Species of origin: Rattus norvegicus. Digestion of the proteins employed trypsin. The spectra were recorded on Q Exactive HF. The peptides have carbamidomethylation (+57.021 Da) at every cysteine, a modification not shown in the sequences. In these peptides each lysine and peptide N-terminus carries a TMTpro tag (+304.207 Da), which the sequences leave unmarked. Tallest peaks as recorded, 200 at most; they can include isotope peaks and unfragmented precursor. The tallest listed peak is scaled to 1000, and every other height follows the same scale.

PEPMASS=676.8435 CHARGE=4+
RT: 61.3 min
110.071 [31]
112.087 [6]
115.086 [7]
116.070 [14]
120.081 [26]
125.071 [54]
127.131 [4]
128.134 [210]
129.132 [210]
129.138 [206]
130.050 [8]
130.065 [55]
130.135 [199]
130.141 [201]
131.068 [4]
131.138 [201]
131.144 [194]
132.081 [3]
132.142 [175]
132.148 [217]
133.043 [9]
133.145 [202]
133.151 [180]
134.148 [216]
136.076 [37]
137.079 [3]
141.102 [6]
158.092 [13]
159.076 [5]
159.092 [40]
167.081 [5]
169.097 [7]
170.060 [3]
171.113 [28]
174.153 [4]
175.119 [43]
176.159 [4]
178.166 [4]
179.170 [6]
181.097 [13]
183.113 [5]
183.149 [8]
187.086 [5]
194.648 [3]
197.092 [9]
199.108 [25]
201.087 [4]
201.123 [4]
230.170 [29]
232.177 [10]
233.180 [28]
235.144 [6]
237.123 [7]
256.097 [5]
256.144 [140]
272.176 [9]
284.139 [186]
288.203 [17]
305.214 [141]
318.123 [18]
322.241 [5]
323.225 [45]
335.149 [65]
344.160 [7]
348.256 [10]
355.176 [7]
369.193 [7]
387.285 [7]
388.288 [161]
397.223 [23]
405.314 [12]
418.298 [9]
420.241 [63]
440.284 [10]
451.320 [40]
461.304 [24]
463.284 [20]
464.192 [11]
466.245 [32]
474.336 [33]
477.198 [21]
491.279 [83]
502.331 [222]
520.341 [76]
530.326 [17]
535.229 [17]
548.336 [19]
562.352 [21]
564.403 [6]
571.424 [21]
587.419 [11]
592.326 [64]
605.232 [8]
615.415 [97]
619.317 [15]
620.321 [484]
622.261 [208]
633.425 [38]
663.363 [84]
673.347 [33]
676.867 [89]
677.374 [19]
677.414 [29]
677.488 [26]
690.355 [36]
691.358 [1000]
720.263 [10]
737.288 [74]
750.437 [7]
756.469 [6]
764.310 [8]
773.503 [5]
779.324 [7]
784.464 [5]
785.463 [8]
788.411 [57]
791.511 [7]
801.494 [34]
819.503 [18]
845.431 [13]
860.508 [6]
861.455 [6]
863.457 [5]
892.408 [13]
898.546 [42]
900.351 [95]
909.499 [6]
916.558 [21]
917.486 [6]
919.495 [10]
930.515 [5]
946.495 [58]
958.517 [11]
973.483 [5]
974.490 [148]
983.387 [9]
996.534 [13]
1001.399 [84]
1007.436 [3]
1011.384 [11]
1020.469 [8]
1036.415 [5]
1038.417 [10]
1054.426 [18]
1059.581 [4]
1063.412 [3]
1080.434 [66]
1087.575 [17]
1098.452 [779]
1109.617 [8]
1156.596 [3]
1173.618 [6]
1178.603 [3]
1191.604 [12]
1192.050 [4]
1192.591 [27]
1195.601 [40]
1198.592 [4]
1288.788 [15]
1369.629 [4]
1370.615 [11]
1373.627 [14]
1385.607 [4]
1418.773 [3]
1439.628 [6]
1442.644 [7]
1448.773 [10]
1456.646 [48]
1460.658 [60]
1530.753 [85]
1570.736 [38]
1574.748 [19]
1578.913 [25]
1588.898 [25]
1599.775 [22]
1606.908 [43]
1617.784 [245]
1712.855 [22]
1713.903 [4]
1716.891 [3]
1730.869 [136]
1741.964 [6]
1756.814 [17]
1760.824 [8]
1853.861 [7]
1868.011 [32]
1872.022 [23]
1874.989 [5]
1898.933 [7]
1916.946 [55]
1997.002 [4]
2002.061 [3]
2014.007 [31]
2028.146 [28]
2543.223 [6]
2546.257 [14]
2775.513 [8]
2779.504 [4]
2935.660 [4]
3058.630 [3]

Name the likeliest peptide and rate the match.
#1 DAEAPWLSKPTYDSAECR: 99%

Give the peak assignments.
* 691.358 = b4
* 1098.452 = y9
* 620.321 = b3
* 1617.784 = y11
* 502.331 = SK-H2O internal
* 132.148 = reporter ion
* 134.148 = reporter ion
* 128.134 = reporter ion
* 129.132 = reporter ion
* 622.261 = y5
* 129.138 = reporter ion
* 133.145 = reporter ion
* 130.141 = reporter ion
* 131.138 = reporter ion
* 130.135 = reporter ion
* 131.144 = reporter ion
* 284.139 = PW internal
* 133.151 = reporter ion
* 132.142 = reporter ion
* 974.490 = b6
* 305.214 = whole tag
* 256.144 = PW-CO internal
* 1730.869 = y12
* 615.415 = LSK-H2O internal
* 900.351 = y7
* 1530.753 = y10
* 663.363 = a4
* 1001.399 = y8
* 491.279 = b2
* 520.341 = SK internal
* 737.288 = y6
* 1080.434 = y9-H2O
* 335.149 = y2
* 592.326 = a3
* 420.241 = b1
* 946.495 = a6
* 788.411 = b5
* 1916.946 = y13
* 175.119 = y1
* 1606.908 = b9
* 159.092 = imm W
* 633.425 = LSK internal
* 136.076 = imm Y
* 673.347 = b4-H2O
* 2014.007 = y14
* 171.113 = PT-CO internal
* 199.108 = PT internal
* 1588.898 = b9-H2O
* 1578.913 = a9
* 397.223 = PWL internal
* 1599.775 = y11-H2O
* 1712.855 = y12-H2O
* 477.198 = PTYD internal
* 916.558 = PWLSK internal
* 463.284 = a2
* 318.123 = y2-NH3
* 819.503 = WLSK internal
* 535.229 = y4
* 1087.575 = b7
* 181.097 = PT-H2O internal
* 158.092 = y1-NH3
* 464.192 = y3
* 720.263 = y6-NH3
* 983.387 = y8-H2O
* 133.043 = imm C(cam)
* 605.232 = y5-NH3
* 1898.933 = y13-H2O
* 169.097 = AP internal
* 355.176 = APW internal
* 141.102 = AP-CO internal
* 112.087 = imm R-NH3
* 183.113 = LS-H2O internal
* 159.076 = SA internal
* 201.123 = LS internal
* 201.087 = AE internal
* 127.131 = reporter ion
* 1059.581 = a7
* 137.079 = imm Y 13C
* 1156.596 = b8-H2O

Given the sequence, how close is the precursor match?
The computed m/z is 676.8438; the error is therefore -0.4 ppm.

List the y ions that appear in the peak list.
y1, y2, y3, y4, y5, y6, y7, y8, y9, y10, y11, y12, y13 and y14.

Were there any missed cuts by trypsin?
No site was missed.

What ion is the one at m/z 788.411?
The ion at m/z 788.411 is b5, corresponding to the first 5 residues (DAEAP), charge 1+.